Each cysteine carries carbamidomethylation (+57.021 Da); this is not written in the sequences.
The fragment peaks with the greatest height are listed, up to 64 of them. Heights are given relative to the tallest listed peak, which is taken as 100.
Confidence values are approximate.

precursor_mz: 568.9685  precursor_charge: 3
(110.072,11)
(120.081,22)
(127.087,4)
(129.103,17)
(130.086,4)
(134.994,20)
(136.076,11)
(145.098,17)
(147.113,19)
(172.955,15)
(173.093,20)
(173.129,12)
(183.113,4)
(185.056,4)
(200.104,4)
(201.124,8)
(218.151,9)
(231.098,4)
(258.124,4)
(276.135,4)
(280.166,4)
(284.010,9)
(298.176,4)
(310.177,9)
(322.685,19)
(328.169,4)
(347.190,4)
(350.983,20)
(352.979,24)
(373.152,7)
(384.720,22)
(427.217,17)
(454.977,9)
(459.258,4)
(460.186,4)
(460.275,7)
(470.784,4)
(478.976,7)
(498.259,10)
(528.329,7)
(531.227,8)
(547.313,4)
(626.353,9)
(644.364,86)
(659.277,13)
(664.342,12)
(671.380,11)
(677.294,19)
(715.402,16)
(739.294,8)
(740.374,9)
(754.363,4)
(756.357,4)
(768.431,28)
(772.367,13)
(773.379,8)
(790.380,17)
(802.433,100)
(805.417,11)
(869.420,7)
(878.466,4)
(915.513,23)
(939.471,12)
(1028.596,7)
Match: ATMSSAQLISAPSLQ[Deamidated]AK - high, 99%
Formula: C72H125N19O26S
Mass error: +4.3 ppm
Cleavages seen: 11 of 16
Protein: Transcriptional enhancer factor TEF-4 (TEAD2, Q15562)
Protein positions: 133-149
Fragment ions:
(110.072,11) [unknown]
(120.081,22) [unknown]
(127.087,4) [unknown]
(129.103,17) [y1-H2O]
(130.086,4) [y1-NH3]
(134.994,20) [unknown]
(136.076,11) [unknown]
(145.098,17) [a2]
(147.113,19) [y1]
(172.955,15) [unknown]
(173.093,20) [b2]
(173.129,12) [unknown]
(183.113,4) [unknown]
(185.056,4) [unknown]
(200.104,4) [int. AQ]
(201.124,8) [y2-NH3]
(218.151,9) [y2]
(231.098,4) [unknown]
(258.124,4) [unknown]
(276.135,4) [a3]
(280.166,4) [int. PSL-H2O]
(284.010,9) [unknown]
(298.176,4) [int. PSL]
(310.177,9) [unknown]
(322.685,19) [y6²⁺]
(328.169,4) [unknown]
(347.190,4) [y3]
(350.983,20) [unknown]
(352.979,24) [unknown]
(373.152,7) [b4-H2O]
(384.720,22) [unknown]
(427.217,17) [int. PSLQ[Deamidated]]
(454.977,9) [unknown]
(459.258,4) [unknown]
(460.186,4) [b5-H2O]
(460.275,7) [y4]
(470.784,4) [unknown]
(478.976,7) [unknown]
(498.259,10) [int. PSLQ[Deamidated]A]
(528.329,7) [unknown]
(531.227,8) [b6-H2O]
(547.313,4) [y5]
(626.353,9) [y6-H2O]
(644.364,86) [y6]
(659.277,13) [b7-H2O]
(664.342,12) [unknown]
(671.380,11) [unknown]
(677.294,19) [b7]
(715.402,16) [y7]
(739.294,8) [unknown]
(740.374,9) [unknown]
(754.363,4) [unknown]
(756.357,4) [unknown]
(768.431,28) [unknown]
(772.367,13) [b8-H2O]
(773.379,8) [unknown]
(790.380,17) [b8]
(802.433,100) [y8]
(805.417,11) [unknown]
(869.420,7) [unknown]
(878.466,4) [unknown]
(915.513,23) [y9]
(939.471,12) [unknown]
(1028.596,7) [y10]

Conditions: Material from Homo sapiens was analysed. The experiment used HCD for fragmentation.